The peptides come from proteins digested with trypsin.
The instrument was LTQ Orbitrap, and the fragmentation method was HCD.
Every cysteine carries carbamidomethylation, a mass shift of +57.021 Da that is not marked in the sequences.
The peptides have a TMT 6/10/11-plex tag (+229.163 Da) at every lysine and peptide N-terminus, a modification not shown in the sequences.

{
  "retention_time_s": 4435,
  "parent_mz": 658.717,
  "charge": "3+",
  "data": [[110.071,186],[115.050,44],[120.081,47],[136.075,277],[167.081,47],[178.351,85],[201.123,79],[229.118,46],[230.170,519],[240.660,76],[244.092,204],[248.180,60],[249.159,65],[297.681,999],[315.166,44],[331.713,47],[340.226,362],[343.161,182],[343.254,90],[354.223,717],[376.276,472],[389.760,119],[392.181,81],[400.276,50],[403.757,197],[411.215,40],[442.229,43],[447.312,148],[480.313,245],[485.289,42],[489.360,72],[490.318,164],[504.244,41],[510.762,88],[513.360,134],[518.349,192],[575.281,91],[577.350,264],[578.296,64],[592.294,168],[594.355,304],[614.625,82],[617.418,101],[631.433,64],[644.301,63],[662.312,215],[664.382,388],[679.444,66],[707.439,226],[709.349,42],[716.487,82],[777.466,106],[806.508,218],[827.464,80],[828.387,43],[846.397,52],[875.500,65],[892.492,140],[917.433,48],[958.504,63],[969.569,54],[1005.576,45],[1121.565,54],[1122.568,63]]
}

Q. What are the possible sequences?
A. LHNLVYLDLSSNK
Conf.: almost certain
Also possible: n/a

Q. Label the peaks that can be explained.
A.
- immonium H, 110.07
- immonium Y, 136.08
- internal-LS, 201.12
- internal-LD, 229.12
- intact tag, 230.17
- b2 2+, 240.66
- b3 2+, 297.68
- b1, 343.25
- b4 2+, 354.22
- y1, 376.28
- internal-YLD, 392.18
- b5 2+, 403.76
- b2, 480.31
- b6 2+, 485.29
- y2, 490.32
- y3, 577.35
- b3, 594.36
- y4, 664.38
- a4, 679.44
- b4, 707.44
- y5, 777.47
- b5, 806.51
- y6, 892.49
- b6, 969.57
- y7, 1005.58

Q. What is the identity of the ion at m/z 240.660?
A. The annotation at m/z 240.660 is b2 2+, which stands for the first 2 residues (LH), charge 2+.